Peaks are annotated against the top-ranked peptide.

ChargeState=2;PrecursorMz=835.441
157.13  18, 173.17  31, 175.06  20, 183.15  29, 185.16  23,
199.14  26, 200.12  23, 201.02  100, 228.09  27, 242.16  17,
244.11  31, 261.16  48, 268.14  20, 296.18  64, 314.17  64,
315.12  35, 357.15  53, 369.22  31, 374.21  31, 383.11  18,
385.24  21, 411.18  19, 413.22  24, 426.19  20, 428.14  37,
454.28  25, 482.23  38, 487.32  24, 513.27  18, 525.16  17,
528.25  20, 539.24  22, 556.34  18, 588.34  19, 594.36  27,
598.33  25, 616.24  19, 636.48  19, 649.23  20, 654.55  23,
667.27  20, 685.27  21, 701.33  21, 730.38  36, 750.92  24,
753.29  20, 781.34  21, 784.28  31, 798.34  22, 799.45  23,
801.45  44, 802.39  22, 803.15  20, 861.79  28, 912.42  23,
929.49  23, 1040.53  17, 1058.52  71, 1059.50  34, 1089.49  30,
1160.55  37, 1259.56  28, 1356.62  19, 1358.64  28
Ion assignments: 261.16 [y2]; 374.21 [y3]; 487.32 [y4]; 730.38 [y6]; 801.45 [y7]; 929.49 [y8]; 1058.52 [y9]; 1356.62 [y12]; 201.02 [b2]; 314.17 [b3]; 385.24 [b4]; 244.11 [y2-NH3]; 598.33 [y5-NH3]; 1040.53 [y9-H2O]; 183.15 [b2-H2O]; 296.18 [b3-H2O]; 482.23 [b5-NH3]; 594.36 [b6-H2O]; 173.17 [a2]; 357.15 [a4 or y3-NH3]; 912.42 [y8-NH3 or a9]; 802.39 [y7 isotope]; 1059.50 [y9 isotope]
Proposed peptides:
1. EAIANIEQADQLINK: 0.99
Mods: none
Calculated mass: 1668.8683 Da
Bonds covered: 10 of 14
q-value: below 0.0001
Source protein: Uncharacterized protein (Tery_3829, Q10Y02)
Residues: 134-148
Organism: Trichodesmium erythraeum
Order not fixed by the main ion series: E1-A2, N5-I6, D10-Q11, N14-K15

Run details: The material is from Trichodesmium erythraeum IMS101. The sample: strain: IMS101. The peptides result from digestion with trypsin. Instrument used: Orbitrap Fusion. Fragment masses are of low resolution, good to about 0.5 m/z.